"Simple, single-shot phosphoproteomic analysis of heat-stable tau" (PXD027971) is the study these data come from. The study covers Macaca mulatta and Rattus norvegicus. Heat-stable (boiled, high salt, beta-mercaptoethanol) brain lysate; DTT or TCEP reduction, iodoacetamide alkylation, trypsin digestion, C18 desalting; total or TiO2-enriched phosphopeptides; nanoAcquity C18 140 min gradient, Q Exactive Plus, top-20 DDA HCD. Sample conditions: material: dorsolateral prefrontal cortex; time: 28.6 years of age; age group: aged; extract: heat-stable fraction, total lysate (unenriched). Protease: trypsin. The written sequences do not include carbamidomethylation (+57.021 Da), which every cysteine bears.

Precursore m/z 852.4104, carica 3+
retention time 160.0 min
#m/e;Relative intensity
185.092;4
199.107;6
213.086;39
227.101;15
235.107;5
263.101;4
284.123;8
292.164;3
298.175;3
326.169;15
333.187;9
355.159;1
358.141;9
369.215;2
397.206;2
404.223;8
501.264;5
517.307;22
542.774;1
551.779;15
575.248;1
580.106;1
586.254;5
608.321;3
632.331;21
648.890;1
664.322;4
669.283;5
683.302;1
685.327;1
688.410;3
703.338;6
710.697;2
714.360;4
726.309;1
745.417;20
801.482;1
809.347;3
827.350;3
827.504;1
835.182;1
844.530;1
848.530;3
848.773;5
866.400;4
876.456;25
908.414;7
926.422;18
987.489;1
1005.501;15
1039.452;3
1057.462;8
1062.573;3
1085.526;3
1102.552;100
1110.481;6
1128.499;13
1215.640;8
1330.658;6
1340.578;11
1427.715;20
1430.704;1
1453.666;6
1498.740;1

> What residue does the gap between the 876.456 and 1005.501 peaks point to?
Taking the difference yields 129.045, in agreement with glutamate (E), residue mass 129.043.

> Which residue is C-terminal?
R, arginine.

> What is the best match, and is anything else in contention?
DFYKN[Deamidated]GTVMAPDLPEMLDLAGTR (0.95)

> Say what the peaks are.
internal PD-CO at 185.09, internal PE-CO at 199.11, internal PD at 213.09, internal PE at 227.10, a2 at 235.11, b2 at 263.10, internal APD at 284.12, internal YK at 292.16, internal PDL at 326.17, y3 at 333.19, internal PEM at 358.14, internal APDL at 397.21, y4 at 404.22, y5 at 517.31, y10-H2O++ at 542.77, y10++ at 551.78, internal PEMLD at 586.25, y11++ at 608.32, y6 at 632.33, b5 at 669.28, internal PDLPEM at 683.30, y13++ at 714.36, b6 at 726.31, y7 at 745.42, b7-H2O at 809.35, b7 at 827.35, y8 at 876.46, b8-H2O at 908.41, b8 at 926.42, y9-H2O at 987.49, y9 at 1005.50, b9-H2O at 1039.45, b9 at 1057.46, y10-NH3 at 1085.53, y10 at 1102.55, b10-H2O at 1110.48, b10 at 1128.50, y11 at 1215.64, y12 at 1330.66, b12 at 1340.58, y13 at 1427.72, b13 at 1453.67, y14 at 1498.74

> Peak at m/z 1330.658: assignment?
m/z 1330.658 represents y12, namely the last 12 residues (DLPEMLDLAGTR), charge 1+.

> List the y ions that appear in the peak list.
y3, y4, y5, y6, y7, y8, y9, y10, y11, y12, y13 and y14.

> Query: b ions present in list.
b2, b5, b6, b7, b8, b9, b10, b12 and b13.